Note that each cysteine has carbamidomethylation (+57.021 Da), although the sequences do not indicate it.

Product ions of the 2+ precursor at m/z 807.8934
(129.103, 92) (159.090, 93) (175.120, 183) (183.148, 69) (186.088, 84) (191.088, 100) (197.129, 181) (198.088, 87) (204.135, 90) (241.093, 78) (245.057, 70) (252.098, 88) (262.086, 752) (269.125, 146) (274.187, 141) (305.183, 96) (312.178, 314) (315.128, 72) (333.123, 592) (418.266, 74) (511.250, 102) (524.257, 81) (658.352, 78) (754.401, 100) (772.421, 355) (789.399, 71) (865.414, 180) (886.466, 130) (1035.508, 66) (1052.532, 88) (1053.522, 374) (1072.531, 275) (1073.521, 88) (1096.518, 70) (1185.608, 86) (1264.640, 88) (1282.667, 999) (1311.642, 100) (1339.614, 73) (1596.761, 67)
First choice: M(+15.99)NAPLGENPQELTGK
Match confidence: confident
Theoretical neutral mass: 1613.7719 Da
Mass error: +0.2 ppm
Explained intensity: 59%
Backbone bonds with an ion: 9 of 14
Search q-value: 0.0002
Marked peaks: y12 = 1282.67, b2 = 262.09, b3 = 333.12, y7 = 772.42, y10 = 1072.53, b3-CH4SO = 269.13, y8 = 886.47, internal PLGEN = 511.25, y3 = 305.18, y1-H2O = 129.10, y2 = 204.14, b2-CH4SO = 198.09, y11 = 1185.61, internal NA = 186.09, y4 = 418.27, b2-NH3 = 245.06

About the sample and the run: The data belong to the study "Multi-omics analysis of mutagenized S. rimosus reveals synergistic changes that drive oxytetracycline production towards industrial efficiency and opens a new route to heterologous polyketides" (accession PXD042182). The sample material stems from Streptomyces rimosus subsp. rimosus. The sample: material: cells. The protease used was trypsin. The experiment used Q Exactive HF as its mass spectrometer. The software merged each recognised isotope cluster into one peak at charge 1.